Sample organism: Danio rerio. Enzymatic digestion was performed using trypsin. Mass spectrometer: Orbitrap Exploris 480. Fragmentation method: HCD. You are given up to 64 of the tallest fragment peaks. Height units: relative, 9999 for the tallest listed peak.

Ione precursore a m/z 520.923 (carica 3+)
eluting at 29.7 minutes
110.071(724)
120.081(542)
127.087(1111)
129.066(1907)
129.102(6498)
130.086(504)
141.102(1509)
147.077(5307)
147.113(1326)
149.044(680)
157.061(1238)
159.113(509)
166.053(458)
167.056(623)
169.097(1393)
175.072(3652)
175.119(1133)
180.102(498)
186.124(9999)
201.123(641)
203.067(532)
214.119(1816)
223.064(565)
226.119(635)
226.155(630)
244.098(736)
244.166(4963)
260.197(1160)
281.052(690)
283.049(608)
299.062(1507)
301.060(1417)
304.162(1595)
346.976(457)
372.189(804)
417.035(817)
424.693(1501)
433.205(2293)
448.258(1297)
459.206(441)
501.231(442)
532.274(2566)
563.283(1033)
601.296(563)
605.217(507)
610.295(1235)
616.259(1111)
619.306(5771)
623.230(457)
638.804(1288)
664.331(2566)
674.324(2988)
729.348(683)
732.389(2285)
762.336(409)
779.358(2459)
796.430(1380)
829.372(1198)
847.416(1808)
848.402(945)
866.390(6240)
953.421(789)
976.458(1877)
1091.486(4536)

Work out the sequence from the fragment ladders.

A precursor at m/z 520.923 with charge 3+ means a neutral mass of 1559.747 Da.

y series, read from the C-terminus, starting from water plus a proton (19.018):
y1 175.119: +156.101 = R
y2 304.162: +129.043 = E
y3 433.205: +129.043 = E
y4 532.274: +99.069 = V
y5 619.306: +87.032 = S
y6 732.389: +113.083 = L/I
y7 847.416: +115.027 = D
y8 976.458: +129.042 = E
y9 1091.486: +115.028 = D
Last y ion to whole peptide (MH+): 469.27 = a gap, not read here

The b-ion series, read from the N-terminus, with a start of 1.007 (one proton):
b2 214.119: +213.112 = tentatively G + R, or N + V, order unknown
b(n) 829.372: +615.253 = a gap, not read here

b 214.119 plus y 1091.486 differs from the neutral mass plus two protons by 256.16 = tentatively K + Q, order unknown

These singly charged ions give only part of the sequence: <213.112><256.16>DEDLSVEER. L is written for L/I.

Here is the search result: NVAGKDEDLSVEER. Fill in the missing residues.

The gap of 213.112 is NV, calculated 213.111.
The gap of 256.16 is AGK, calculated 256.154.
The whole peptide comes to 1559.743 Da, against 1559.747 measured.

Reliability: 0.99
Interpreted peaks:
175.12	y1+
304.16	y2+
433.21	y3+
532.27	y4+
619.31	y5+
732.39	y6+
847.42	y7+
976.46	y8+
1091.49	y9+
610.30	y10++
638.80	y11++
674.32	y12++
214.12	b2+
829.37	b8+
601.30	y5-H2O+
186.12	a2+
372.19	int. AGKD